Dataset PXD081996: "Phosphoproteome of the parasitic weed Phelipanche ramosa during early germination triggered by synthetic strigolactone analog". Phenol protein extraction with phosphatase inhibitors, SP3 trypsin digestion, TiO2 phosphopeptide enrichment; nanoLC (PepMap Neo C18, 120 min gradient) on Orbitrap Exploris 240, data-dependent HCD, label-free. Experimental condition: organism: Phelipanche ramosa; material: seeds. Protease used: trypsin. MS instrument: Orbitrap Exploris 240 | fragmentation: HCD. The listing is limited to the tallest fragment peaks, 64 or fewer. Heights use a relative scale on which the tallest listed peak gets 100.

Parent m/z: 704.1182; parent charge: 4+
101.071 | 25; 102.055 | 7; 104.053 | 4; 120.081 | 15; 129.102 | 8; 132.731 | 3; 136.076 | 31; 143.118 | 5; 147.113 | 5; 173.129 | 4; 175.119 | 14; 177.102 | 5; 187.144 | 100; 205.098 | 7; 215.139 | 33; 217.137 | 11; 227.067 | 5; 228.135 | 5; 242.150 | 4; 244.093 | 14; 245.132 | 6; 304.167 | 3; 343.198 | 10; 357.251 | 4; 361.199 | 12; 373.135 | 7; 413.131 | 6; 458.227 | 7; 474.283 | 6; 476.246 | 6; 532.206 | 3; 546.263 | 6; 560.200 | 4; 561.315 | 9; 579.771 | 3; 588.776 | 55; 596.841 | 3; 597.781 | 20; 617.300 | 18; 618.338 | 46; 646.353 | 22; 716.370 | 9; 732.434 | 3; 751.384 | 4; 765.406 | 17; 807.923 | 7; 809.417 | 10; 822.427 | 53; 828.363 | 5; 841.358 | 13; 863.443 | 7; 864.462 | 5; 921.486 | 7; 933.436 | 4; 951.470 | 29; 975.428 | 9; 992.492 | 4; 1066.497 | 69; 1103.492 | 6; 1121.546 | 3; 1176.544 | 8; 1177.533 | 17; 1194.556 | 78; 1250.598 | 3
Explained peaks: 175.119 [y1] | 476.246 [y4] | 646.353 [y6] | 809.417 [y7] | 751.384 [b14^2] | 807.923 [b15^2] | 864.462 [b16^2] | 921.486 [b17^2] | 102.055 [E immonium] | 136.076 [Y immonium]
Proposed sequence: VKNPWPNVDAHSGVLLNYYGLTEAR
Assignment confidence: 0.90
Competing matches: none in contention
Mods: none | Calculated mass: 2812.4297 Da | Error: +5.0 ppm | Explained intensity: 12% | Observed mass: 2812.444 Da